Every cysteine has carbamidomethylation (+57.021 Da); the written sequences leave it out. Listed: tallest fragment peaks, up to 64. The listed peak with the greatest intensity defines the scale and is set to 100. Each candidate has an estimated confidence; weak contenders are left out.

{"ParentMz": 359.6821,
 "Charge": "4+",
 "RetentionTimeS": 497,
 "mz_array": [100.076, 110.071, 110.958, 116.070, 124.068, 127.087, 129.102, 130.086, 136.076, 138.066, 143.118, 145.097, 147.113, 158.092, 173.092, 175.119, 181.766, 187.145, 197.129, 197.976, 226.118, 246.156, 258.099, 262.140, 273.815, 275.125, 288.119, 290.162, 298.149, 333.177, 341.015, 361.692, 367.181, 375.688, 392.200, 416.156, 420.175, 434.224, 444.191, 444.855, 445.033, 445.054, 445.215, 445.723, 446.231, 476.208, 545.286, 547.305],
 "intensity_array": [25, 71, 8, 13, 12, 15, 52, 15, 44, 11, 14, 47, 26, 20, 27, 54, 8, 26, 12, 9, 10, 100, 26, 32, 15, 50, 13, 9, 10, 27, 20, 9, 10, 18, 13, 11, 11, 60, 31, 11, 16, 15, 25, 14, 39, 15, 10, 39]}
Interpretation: HHYSKPPLDDAR (99%)
PTMs: none | Precursor mass error: -0.8 ppm | Explained intensity: 35% | Bonds covered: 6 of 11 | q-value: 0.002 | Precursor neutral mass: 1434.699 Da
Ion assignments: y1 +R at 175.119, y2 +A at 246.156, y4 +DD at 476.208, y7 2+ +PPL at 392.200, b2 +HH at 275.125, b2 2+ at 138.066, b6 2+ at 375.688, y1-NH3 at 158.092, b3-H2O at 420.175, imm. H at 110.071, imm. Y at 136.076

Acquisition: The proteins underwent trypsin digestion. The fragmentation method was HCD, and the measurements were made on Q Exactive.